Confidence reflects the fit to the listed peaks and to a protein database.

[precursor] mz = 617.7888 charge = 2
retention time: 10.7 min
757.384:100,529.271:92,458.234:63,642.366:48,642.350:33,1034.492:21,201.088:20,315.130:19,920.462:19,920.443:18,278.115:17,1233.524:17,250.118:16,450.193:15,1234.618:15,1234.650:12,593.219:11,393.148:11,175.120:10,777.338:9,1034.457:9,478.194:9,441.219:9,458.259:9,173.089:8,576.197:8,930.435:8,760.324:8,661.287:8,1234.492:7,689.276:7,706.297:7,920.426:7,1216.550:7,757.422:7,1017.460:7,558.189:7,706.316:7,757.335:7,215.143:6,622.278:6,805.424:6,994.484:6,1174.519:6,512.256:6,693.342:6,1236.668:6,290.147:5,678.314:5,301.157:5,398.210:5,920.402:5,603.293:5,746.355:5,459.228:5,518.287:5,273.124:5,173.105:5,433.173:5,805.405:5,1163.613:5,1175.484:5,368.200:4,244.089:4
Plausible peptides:
1) AENYDIAPADR [0.99]
PTMs: none; Monoisotopic mass: 1233.5626 Da; Mass error: +0.4 ppm; Intensity explained: 59%; Neutral mass: 1233.563 Da
Matched peaks: 173.089 a2, 175.120 y1, 201.088 b2, 250.118 int. NY-CO, 273.124 y2-NH3, 278.115 int. NY, 290.147 y2, 315.130 b3, 458.234 y4, 478.194 b4, 529.271 y5, 576.197 b5-NH3, 593.219 b5, 642.350 y6, 689.276 b6-NH3, 706.297 b6, 757.384 y7, 760.324 b7-NH3, 777.338 b7, 920.443 y8, 1017.460 y9-NH3, 1034.492 y9

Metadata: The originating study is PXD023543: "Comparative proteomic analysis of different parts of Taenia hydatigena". Organism: Taenia hydatigena. Protease used: trypsin. Mass spectrometer used: TripleTOF 5600.